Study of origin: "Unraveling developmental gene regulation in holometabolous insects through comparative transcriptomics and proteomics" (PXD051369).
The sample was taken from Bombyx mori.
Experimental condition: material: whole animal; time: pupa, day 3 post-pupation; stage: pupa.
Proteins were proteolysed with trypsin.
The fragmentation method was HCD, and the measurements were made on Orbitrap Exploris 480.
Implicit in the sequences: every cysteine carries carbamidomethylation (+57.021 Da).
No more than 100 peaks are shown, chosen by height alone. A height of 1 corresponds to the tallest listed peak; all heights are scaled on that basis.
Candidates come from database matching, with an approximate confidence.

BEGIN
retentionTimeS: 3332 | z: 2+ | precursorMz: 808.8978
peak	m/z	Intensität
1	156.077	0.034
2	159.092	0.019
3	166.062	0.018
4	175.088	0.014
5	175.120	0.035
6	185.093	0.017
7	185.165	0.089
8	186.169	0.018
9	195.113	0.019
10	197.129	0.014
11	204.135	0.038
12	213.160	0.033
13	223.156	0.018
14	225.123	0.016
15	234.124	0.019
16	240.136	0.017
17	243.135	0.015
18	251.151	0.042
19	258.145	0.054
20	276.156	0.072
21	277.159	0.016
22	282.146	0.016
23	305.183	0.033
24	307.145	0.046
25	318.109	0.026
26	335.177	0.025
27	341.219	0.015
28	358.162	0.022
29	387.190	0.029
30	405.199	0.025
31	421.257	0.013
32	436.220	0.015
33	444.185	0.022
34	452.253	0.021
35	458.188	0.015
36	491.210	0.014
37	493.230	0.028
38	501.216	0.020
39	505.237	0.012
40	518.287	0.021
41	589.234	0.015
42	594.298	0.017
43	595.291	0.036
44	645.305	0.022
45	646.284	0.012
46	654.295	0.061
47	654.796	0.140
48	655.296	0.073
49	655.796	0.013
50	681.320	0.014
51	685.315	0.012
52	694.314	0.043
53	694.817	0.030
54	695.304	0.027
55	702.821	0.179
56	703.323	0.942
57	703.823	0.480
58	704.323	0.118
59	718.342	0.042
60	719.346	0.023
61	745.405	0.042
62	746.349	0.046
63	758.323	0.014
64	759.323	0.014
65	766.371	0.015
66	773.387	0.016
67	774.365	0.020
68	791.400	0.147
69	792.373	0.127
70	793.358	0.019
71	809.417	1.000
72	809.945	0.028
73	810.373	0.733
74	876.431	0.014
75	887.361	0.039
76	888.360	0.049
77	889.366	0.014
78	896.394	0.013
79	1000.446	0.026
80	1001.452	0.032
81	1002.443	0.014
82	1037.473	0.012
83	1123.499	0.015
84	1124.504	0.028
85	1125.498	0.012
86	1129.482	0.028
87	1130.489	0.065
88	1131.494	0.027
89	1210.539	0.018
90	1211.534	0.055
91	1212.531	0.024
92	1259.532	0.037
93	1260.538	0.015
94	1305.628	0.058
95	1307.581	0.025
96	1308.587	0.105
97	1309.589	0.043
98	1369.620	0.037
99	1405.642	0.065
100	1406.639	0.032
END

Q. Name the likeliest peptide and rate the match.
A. LVPPSSCTQELEEK
Confidence: almost certain

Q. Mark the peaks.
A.
ion	m/z
a2	185.165
a2+i	186.169
b2	213.160
y2-H2O	258.145
y2	276.156
y2+i	277.159
y3-H2O	387.190
y3	405.199
y4	518.287
y11^2	654.295
y12-NH3^2	694.314
y12-NH3^2+i	694.817
y12^2	702.821
y7	876.431
y9	1123.499
y10	1210.539
y11	1307.581